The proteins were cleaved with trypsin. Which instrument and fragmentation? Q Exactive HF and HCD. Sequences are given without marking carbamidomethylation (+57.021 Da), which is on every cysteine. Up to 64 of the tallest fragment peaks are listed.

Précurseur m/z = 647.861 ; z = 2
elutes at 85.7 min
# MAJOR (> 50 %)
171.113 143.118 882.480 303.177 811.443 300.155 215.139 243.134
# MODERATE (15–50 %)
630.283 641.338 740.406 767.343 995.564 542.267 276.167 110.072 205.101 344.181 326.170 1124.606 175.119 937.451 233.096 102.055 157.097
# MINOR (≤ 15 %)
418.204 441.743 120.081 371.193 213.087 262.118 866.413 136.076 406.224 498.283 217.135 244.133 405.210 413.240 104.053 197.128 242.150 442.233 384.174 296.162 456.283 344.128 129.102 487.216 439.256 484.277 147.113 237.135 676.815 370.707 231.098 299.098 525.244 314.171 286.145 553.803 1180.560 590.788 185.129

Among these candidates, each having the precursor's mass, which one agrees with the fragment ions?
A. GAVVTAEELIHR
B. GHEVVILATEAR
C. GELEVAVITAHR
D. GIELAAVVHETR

D, which is GIELAAVVHETR. Count of matched b and y ions: 1 for A, 1 for B, 5 for C and 18 for D.

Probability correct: 99%
Ions assigned: 102.055 = immonium E; 110.072 = immonium H; 143.118 = a_2; 171.113 = b_2; 175.119 = y_1; 185.129 = int(LA); 213.087 = int(ET-H2O); 215.139 = int(IE-CO); 231.098 = int(ET); 237.135 = int(VH); 242.150 = int(AAV); 243.134 = int(IE); 276.167 = y_2; 296.162 = int(ELA-H2O); 300.155 = b_3; 314.171 = int(ELA); 370.707 = y_6^2; 405.210 = y_3; 406.224 = y_7^2; 413.240 = b_4; 441.743 = y_8^2; 456.283 = a_5; 484.277 = b_5; 498.283 = y_9^2; 525.244 = y_4-NH3; 542.267 = y_4; 553.803 = y_10-H2O^2; 641.338 = y_5; 740.406 = y_6; 811.443 = y_7; 882.480 = y_8; 995.564 = y_9; 1124.606 = y_10